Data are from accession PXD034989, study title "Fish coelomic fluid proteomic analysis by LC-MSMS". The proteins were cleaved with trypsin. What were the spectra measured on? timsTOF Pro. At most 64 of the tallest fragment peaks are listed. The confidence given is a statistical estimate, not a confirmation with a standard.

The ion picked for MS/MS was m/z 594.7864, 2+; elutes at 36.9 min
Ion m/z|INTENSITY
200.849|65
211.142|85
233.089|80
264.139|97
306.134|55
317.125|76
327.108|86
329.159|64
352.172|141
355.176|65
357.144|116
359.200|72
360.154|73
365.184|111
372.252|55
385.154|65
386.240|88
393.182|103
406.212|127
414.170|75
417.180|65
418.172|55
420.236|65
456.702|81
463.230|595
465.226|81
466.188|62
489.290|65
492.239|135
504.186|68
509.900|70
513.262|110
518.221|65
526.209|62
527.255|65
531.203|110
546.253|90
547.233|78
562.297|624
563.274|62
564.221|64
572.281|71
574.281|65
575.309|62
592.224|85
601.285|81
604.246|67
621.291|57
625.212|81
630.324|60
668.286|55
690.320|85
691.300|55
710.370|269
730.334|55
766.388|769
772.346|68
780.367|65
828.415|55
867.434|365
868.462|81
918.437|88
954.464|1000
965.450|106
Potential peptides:
* AYSTGFVGC(cam)VK, 99%
Measured neutral mass: 1187.558 Da
Residues the ladder does not order: A1-Y2, G5-F6, C9-K11
Ion assignments: y9 954.464, y7 766.388, y5 562.297, y4 463.230, y8 867.434, y3 406.212, int. VGC(cam) 317.125